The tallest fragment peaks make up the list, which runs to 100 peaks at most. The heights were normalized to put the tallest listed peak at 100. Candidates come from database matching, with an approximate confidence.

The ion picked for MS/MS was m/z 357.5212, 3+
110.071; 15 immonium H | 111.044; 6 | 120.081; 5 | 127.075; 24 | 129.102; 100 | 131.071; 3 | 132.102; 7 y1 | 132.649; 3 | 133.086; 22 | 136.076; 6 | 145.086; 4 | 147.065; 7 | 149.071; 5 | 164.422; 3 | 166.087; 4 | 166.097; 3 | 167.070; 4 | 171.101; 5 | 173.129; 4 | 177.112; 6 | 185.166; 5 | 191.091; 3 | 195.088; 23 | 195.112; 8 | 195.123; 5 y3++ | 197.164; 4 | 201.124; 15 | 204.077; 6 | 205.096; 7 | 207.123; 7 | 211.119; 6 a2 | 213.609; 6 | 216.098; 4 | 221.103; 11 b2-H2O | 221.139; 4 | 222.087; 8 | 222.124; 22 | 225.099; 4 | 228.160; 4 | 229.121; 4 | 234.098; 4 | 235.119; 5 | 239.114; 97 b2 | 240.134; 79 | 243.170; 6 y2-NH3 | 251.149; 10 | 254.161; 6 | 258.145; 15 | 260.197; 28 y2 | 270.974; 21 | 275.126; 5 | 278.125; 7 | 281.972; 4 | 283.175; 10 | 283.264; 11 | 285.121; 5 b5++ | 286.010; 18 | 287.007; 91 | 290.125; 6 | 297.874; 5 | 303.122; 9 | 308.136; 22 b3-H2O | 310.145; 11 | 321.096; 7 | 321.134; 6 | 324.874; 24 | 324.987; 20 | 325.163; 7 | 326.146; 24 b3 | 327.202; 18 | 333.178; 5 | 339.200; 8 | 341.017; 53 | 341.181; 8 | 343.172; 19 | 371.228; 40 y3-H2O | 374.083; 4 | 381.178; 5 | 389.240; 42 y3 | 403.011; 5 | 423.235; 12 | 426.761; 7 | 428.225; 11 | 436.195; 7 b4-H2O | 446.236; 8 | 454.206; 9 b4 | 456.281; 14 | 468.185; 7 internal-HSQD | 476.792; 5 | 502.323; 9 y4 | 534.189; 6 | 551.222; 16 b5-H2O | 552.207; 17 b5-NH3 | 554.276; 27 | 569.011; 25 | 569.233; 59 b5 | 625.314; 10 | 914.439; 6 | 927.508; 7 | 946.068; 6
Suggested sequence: THSQDIEKL (prob. 0.99)
Modified residues: none
Calculated mass: 1069.5404 Da
Mass error: +1.3 ppm
Matched intensity: 30%
Organism: Homo sapiens
Precursor neutral mass: 1069.542 Da
Stretches of unproven order: T1-H2

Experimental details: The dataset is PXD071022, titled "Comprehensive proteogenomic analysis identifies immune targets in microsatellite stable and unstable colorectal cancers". The material is from Homo sapiens. The sample: material: primary tumor tissue (colon); clinical group: colorectal adenocarcinoma; extract: HLA class I peptides (W6/32 immunoprecipitation). Which protease was used? None; the peptides were measured undigested. The mass spectrometer was Orbitrap Ascend.